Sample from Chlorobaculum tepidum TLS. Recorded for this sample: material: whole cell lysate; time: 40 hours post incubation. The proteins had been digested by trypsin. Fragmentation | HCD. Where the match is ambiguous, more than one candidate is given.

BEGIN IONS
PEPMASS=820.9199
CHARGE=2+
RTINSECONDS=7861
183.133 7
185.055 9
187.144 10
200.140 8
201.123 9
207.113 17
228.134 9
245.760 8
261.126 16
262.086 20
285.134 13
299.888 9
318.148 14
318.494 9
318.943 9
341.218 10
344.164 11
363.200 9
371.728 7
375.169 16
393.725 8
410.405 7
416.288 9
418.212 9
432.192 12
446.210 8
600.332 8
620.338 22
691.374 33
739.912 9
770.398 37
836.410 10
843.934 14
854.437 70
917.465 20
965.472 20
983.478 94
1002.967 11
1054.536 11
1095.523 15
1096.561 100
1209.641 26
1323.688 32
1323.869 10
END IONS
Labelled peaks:
363.200 y3 +STR
620.338 y6 +SGI
691.374 y7 +A
854.437 y8 +Y
983.478 y9 +E
1096.561 y10 +L
1209.641 y11 +L
1323.688 y12 +N
318.148 b3 +VAM[+15.9949]
432.192 b4 +N
965.472 y9-18
200.140 int NL-28
201.123 int IS
228.134 int NL
262.086 int M[+15.9949]N
341.218 int NLL
375.169 int M[+15.9949]NL
446.210 int AM[+15.9949]NL
Leading candidate: VAM[+15.9949]NLLEYASGISTR
Confidence: 99%
Formula: C70H117N19O24S
Mass error: +0.8 ppm
Matched intensity: 63%
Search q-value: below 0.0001
Protein's organism: Chlorobaculum tepidum
Neutral mass: 1639.825 Da
Order not shown by the fragments: V1-M3, S10-I12, S13-R15